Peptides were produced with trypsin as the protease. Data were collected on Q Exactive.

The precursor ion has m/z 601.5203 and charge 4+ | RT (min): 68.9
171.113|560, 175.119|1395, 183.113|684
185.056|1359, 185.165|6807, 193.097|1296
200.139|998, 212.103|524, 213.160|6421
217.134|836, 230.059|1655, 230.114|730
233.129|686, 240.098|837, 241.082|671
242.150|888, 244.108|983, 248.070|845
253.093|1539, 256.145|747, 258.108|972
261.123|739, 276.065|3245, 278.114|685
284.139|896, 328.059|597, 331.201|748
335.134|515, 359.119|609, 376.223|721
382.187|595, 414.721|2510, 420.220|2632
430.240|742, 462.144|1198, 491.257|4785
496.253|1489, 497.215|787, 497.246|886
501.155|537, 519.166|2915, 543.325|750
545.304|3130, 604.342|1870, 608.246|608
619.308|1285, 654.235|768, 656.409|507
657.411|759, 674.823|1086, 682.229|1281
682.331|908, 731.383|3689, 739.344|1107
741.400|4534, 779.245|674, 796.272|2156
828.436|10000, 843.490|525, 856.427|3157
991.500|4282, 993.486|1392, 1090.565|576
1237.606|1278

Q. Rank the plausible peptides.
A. C(+57.02)DWGYNIQEPFHDHLAGSTR, probability 0.99

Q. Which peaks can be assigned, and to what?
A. 175.119 (y1); 420.220 (y4); 491.257 (y5); 604.342 (y6); 741.400 (y7); 856.427 (y8); 993.486 (y9); 497.246 (y9^2+); 1237.606 (y11); 619.308 (y11^2+); 276.065 (b2); 462.144 (b3); 519.166 (b4); 682.229 (b5); 796.272 (b6); 674.823 (y12-H2O^2+); 739.344 (y13-NH3^2+); 501.155 (b4-H2O); 779.245 (b6-NH3); 248.070 (a2); 654.235 (a5); 242.150 (int. LAG); 335.134 (int. GYN); 382.187 (int. PFH); 497.215 (int. PFHD)

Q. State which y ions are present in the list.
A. y1, y4, y5, y6, y7, y8, y9 and y11.

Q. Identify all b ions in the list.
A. b2, b3, b4, b5 and b6.